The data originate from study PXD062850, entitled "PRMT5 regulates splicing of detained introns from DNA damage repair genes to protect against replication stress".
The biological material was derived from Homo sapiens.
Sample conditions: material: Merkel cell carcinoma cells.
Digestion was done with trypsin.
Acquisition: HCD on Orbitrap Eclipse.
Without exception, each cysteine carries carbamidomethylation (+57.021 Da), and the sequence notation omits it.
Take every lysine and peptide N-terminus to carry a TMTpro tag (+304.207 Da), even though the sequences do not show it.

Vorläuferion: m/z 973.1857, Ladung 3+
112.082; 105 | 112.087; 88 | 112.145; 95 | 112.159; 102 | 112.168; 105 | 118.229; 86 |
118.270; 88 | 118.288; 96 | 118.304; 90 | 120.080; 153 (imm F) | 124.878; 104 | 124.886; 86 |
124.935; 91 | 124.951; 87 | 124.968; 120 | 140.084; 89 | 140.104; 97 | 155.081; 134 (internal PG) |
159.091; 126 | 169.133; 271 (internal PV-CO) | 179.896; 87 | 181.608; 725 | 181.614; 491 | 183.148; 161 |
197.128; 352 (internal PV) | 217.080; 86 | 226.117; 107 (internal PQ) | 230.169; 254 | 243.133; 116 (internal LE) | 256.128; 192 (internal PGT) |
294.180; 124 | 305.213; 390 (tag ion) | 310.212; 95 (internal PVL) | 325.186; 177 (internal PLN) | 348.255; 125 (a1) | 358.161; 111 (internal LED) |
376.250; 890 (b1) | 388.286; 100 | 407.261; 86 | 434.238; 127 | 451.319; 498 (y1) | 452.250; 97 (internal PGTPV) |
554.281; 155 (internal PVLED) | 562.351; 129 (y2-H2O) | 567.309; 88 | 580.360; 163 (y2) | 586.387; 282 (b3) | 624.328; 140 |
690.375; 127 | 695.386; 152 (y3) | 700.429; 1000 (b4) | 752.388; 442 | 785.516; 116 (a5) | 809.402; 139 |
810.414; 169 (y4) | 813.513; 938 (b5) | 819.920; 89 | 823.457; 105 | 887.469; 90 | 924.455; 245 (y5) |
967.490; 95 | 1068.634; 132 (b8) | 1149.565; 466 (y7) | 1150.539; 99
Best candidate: APLNIPGTPVLEDFPQNDDEK (confidence 0.99)
PTMs: only the fixed ones
Monoisotopic mass: 2916.5366 Da
Precursor mass error: -0.5 ppm
Backbone bonds with an ion: 11 of 20
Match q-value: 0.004
Protein: Condensin complex subunit 2 (NCAPH, Q15003)